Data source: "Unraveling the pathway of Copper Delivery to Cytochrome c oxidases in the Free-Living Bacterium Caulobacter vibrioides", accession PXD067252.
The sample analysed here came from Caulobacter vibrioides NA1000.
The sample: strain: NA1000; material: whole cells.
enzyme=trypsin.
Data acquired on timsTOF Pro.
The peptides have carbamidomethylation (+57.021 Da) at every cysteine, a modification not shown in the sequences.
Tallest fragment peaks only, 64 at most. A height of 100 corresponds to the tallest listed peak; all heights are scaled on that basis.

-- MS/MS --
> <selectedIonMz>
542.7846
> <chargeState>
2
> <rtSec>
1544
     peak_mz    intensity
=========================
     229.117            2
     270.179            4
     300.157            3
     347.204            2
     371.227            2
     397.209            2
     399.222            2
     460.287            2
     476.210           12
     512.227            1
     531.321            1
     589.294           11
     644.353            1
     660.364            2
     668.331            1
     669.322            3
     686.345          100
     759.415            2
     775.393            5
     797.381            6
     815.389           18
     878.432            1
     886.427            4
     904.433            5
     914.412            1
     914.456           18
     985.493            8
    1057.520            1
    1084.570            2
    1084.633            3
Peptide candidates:
1. VAVEPLGEDR: confident
Modifications: none
Calculated mass: 1083.5560 Da
Explained intensity: 85%
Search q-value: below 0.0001
Species: Caulobacter vibrioides
Neutral mass: 1083.555 Da
Stretches of unproven order: G7-R10
Fragment matches:
VE internal 229.12
b3 270.18
AVE internal 300.16
a4 371.23
AVEP internal 397.21
b4 399.22
y4 476.21
y5 589.29
y6-18 668.33
y6-17 669.32
y6 686.35
y7-18 797.38
y7 815.39
y8 914.46
y9 985.49